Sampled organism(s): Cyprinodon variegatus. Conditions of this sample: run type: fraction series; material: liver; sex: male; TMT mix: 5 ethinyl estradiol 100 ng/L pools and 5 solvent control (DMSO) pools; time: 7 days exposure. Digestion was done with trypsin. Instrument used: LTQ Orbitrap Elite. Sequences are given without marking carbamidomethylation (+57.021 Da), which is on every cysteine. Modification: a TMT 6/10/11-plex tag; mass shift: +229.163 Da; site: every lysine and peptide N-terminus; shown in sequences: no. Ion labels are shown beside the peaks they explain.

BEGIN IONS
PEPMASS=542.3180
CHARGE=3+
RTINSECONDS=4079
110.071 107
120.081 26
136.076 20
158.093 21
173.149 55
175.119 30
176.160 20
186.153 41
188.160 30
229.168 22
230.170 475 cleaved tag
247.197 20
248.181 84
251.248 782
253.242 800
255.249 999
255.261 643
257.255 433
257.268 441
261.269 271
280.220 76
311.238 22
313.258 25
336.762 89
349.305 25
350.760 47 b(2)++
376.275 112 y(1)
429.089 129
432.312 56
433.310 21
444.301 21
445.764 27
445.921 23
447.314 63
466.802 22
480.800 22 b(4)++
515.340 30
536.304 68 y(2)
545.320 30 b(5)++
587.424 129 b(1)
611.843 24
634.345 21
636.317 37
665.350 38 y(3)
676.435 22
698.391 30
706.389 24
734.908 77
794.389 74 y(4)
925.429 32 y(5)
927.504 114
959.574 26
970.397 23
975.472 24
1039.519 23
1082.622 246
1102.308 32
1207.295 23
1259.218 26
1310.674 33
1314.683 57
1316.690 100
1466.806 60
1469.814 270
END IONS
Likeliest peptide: KIMEECK, probability 90%
Monoisotopic mass: 1623.9297 Da
Share of listed intensity explained: 13%
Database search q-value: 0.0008
Order not shown by the fragments: none